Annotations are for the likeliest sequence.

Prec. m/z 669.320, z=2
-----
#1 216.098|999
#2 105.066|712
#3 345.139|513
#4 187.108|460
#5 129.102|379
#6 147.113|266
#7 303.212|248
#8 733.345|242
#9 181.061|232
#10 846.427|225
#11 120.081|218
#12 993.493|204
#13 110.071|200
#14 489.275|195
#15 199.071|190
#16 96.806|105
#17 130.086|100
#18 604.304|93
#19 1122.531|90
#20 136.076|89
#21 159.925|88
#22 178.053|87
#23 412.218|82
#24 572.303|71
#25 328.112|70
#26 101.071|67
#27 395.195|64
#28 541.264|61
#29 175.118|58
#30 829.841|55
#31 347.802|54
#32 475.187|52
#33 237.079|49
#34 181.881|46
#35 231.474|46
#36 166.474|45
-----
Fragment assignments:
* 147.113 = y1+
* 303.212 = y2+
* 489.275 = y4+
* 604.304 = y5+
* 733.345 = y6+
* 846.427 = y7+
* 993.493 = y8+
* 1122.531 = y9+
* 216.098 = b2+
* 345.139 = b3+
* 129.102 = y1-H2O+
* 130.086 = y1-NH3+
* 199.071 = b2-NH3+
* 328.112 = b3-NH3+
* 475.187 = b4-NH3+
* 101.071 = immonium Q
* 120.081 = immonium F
Candidate: SQEFLEDADRK
Probability correct: 99%
Bond coverage: 8 of 10
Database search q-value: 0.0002

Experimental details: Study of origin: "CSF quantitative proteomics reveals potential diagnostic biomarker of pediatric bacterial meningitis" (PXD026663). Origin (species): Homo sapiens. Label-free proteomics of cerebrospinal fluid from children with bacterial meningitis, viral meningitis and non-infected hospital controls. The aim is to find proteins that distinguish bacterial meningitis from the other groups as diagnostic biomarkers. The sample: material: cerebrospinal fluid. Proteins were digested with trypsin. Instrument for these spectra: Q Exactive. Fragments with a clear isotope pattern were recalculated as singly charged ions.